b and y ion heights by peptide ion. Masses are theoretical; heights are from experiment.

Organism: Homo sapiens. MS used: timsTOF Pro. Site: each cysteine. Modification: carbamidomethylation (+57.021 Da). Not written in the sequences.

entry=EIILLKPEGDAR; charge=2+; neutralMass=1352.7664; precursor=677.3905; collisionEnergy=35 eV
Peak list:
243.134/27 b2
246.156/17 y2
356.218/45 b3
418.204/19 y4
469.302/29 b4
547.247/16 y5
582.386/10 b5
644.300/100 y6
710.481/11 b6
772.395/41 y7
807.534/9 b7
885.479/21 y8
936.576/9 b8
998.563/21 y9
1108.625/6 b10
1111.647/8 y10

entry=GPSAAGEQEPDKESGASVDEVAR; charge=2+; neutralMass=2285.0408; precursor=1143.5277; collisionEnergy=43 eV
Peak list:
474.267/46 y4
570.252/100 b7
990.485/37 y10
1119.528/55 y11
1167.528/30 b12
1459.702/34 y14

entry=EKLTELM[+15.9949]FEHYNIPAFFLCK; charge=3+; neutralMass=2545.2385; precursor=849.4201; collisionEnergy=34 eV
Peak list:
258.145/26 b2
307.143/13 y2
371.229/28 b3
420.228/19 y3
441.731/33 y7²⁺
472.277/42 b4
498.273/25 y8²⁺
567.296/12 y4
601.319/30 b5
705.355/24 y11²⁺
714.364/11 y5
714.403/21 b6
719.340/50 b11²⁺
776.361/34 b12²⁺
785.401/16 y6
832.903/30 b13²⁺
843.411/100 y13²⁺
861.439/30 b7
881.429/24 b14²⁺
882.454/57 y7
916.948/32 b15²⁺
973.471/25 y15²⁺
990.482/41 b16²⁺
995.538/34 y8
1008.507/23 b8
1037.992/27 y16²⁺
1064.016/33 b17²⁺
1088.516/33 y17²⁺
1109.581/5 y9
1120.558/19 b18²⁺
1145.058/24 y18²⁺
1274.609/38 b10

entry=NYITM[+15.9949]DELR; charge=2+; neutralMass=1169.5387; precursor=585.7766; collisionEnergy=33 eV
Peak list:
288.203/80 y2
532.273/77 y4
679.308/100 y5
780.356/68 y6
893.440/77 y7

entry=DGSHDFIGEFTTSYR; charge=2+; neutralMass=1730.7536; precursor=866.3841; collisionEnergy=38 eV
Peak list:
338.182/52 y2
397.147/98 b4
425.214/55 y3
512.174/100 b5
526.262/40 y4
627.310/55 y5
659.242/83 b6
772.326/100 b7
774.378/42 y6
829.348/39 b8
903.421/38 y7
958.390/29 b9
960.442/63 y8
1073.526/15 y9
1220.595/27 y10
1307.554/32 b12
1335.622/34 y11

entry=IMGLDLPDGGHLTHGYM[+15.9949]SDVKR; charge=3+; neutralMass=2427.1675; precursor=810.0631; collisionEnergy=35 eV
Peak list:
302.153/100 b3
402.282/37 y3
415.237/59 b4
530.264/68 b5
643.348/31 b6
661.830/70 y11²⁺
740.401/35 b7
787.381/77 y14²⁺
855.428/9 b8
893.420/54 y16²⁺
949.963/14 y17²⁺
971.461/53 y8
1007.476/78 y18²⁺
1064.018/36 y19²⁺
1092.529/58 y20²⁺
1158.049/50 y21²⁺

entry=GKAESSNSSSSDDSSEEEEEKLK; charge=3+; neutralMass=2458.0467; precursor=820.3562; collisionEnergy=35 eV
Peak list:
257.161/63 b3
386.203/71 b4
388.292/60 y3
452.735/30 y7²⁺
473.235/46 b5
517.334/72 y4
560.267/52 b6
604.288/75 y10²⁺
626.750/64 b13²⁺
646.377/50 y5
661.802/48 y11²⁺
674.310/27 b7
761.342/100 b8
762.831/59 y13²⁺
775.420/10 y6
806.347/73 y14²⁺
848.374/61 b9
849.863/43 y15²⁺
904.462/59 y7
1033.505/41 y8
1037.432/72 y19²⁺
1101.954/57 y20²⁺
1137.465/61 b12
1137.472/60 y21²⁺
1156.978/54 b22²⁺
1207.569/10 y10

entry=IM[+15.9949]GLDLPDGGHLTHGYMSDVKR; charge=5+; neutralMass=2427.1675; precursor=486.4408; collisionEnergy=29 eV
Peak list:
261.127/34 b2
302.674/43 y5²⁺
303.214/55 y2
318.148/64 b3
402.282/35 y3
431.232/42 b4
517.309/59 y4
546.259/100 b5
546.766/54 y9²⁺
597.290/31 y10²⁺
604.341/25 y5
618.308/17 b12²⁺
722.362/25 y12²⁺
735.382/36 y6
737.361/39 b14²⁺
750.872/38 y13²⁺
779.383/13 y14²⁺
836.897/31 y15²⁺
885.423/40 y16²⁺
898.445/60 y7
955.467/78 y8
956.440/14 b18²⁺
1092.526/31 y9
1193.573/27 y10

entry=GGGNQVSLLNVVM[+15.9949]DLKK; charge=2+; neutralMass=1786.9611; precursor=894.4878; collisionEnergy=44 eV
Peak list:
286.115/100 b4
388.292/93 y3
414.173/38 b5
503.319/57 y4
513.242/11 b6
600.274/45 b7
650.354/42 y5
713.358/47 b8
749.423/22 y6
826.442/27 b9
848.491/53 y7
962.534/62 y8
1039.553/74 b11
1075.618/21 y9
1188.702/50 y10
1275.734/11 y11
1513.768/21 b15

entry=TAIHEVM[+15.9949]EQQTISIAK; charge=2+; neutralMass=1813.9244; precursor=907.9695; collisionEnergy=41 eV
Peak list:
218.150/41 y2
331.234/40 y3
418.266/100 y4
423.235/71 b4
531.350/37 y5
552.278/32 b5
632.398/29 y6
651.346/74 b6
760.456/40 y7
798.381/29 b7
888.515/10 y8
927.424/42 b8
1017.557/26 y9
1055.483/10 b9
1164.593/40 y10
1183.541/30 b10
1263.661/27 y11
1284.589/13 b11
1392.704/23 y12
1397.673/15 b12

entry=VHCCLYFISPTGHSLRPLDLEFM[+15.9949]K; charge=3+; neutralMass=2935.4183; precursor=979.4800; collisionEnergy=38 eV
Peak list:
237.135/69 b2
397.165/32 b3
670.280/32 b5
683.343/69 y5
833.343/13 b6
979.014/100 y17²⁺
980.412/14 b7
1052.548/32 y18²⁺
1127.548/34 b19²⁺
1134.080/70 y19²⁺
1270.637/32 y21²⁺
1350.653/48 y22²⁺

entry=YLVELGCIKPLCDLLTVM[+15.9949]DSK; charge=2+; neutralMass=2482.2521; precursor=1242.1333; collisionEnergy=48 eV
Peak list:
376.223/34 b3
505.266/97 b4
595.276/62 y5
618.350/48 b5
809.407/41 y7
835.402/18 b7
922.491/100 y8
1197.549/93 y10

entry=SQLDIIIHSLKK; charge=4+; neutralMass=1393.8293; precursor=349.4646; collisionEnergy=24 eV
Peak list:
275.208/83 y2
306.695/83 y5²⁺
329.182/97 b3
363.237/72 y6²⁺
388.292/33 y3
444.209/76 b4
475.324/87 y4
476.321/58 y8²⁺
612.383/100 y5
725.467/43 y6